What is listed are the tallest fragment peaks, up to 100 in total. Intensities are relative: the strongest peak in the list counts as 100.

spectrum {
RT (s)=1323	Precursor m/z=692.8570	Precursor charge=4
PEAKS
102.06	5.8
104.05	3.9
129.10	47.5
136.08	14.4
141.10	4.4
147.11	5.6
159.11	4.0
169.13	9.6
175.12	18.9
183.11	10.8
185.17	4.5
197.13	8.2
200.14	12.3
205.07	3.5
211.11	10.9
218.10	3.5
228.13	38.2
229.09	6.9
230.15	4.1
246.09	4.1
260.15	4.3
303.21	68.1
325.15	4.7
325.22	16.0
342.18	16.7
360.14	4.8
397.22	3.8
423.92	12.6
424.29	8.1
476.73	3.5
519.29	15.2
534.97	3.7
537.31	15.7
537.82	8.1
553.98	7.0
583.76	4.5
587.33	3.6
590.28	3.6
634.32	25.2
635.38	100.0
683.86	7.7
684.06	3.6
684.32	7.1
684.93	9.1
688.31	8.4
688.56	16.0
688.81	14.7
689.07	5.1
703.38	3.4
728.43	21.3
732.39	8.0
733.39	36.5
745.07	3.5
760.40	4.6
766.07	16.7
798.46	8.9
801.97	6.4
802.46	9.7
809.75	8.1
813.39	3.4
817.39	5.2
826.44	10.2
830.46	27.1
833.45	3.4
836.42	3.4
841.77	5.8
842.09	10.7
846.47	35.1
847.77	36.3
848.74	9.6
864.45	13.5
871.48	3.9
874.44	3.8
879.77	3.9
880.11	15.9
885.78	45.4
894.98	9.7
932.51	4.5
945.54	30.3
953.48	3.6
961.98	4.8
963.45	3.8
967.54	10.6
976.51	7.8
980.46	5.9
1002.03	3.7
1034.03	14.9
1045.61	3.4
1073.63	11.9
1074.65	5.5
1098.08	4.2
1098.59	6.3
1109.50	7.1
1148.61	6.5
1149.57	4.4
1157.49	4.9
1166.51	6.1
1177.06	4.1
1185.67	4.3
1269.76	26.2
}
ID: INNMTKDYEGM[Oxidation]SVPVKVIVDTDKR
P(correct): 99%
Other candidates: -
Calculated monoisotopic mass: 2767.3885 Da; Matched intensity: 70%; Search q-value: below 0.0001
Identified fragments:
- y11^2, 635.38
- y2, 303.21
- y23^3, 885.78
- b2, 228.13
- y6, 733.39
- y22^3, 847.77
- y7, 846.47
- y8, 945.54
- y15^2, 830.46
- y11, 1269.76
- y5, 634.32
- y13^2, 728.43
- y1, 175.12
- b3, 342.18
- y20^3, 766.07
- PVK internal, 325.22
- y4, 519.29
- y18^2, 1034.03
- Imm-Y, 136.08
- y11^3, 423.92
- a2, 200.14
- y9, 1073.63
- b2-NH3, 211.11
- y16^2, 894.98
- VP-CO internal, 169.13
- y15-CH4SO^2, 798.46
- VP internal, 197.13
- y21^3, 809.75
- VPVK internal, 424.29
- y19^3, 732.39
- y17^2, 976.51
- b9, 1109.50
- y15^3, 553.98
- NN internal, 229.09
- y20^2, 1148.61
- y19^2+i, 1098.59
- b8, 980.46
- Imm-E, 102.06
- b7, 817.39
- NNM internal, 360.14
- b17^2, 961.98
- b3-NH3, 325.15
- b10^2, 583.76
- y4^2, 260.15
- y19^2, 1098.08
- NM internal, 246.09
- TK internal, 230.15
- Imm-M, 104.05
- y18-CH4SO^2, 1002.03
- y14^3, 534.97
- GM[Oxidation] internal, 205.07
- NM-CO internal, 218.10

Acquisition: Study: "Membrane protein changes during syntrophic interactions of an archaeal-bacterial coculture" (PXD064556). The study's record names Nitratidesulfovibrio vulgaris str. Hildenborough and Methanococcus maripaludis S2. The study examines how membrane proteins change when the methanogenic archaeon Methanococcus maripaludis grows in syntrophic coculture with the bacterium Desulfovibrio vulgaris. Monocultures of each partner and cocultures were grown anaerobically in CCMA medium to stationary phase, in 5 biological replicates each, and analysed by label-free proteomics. Conditions of this sample: treatment: monoculture; material: whole cells; medium: CCMA medium, anaerobic, 37 °C; time: stationary phase. The digest was prepared with trypsin. Instrument: Orbitrap Exploris 480 (fragmentation by HCD).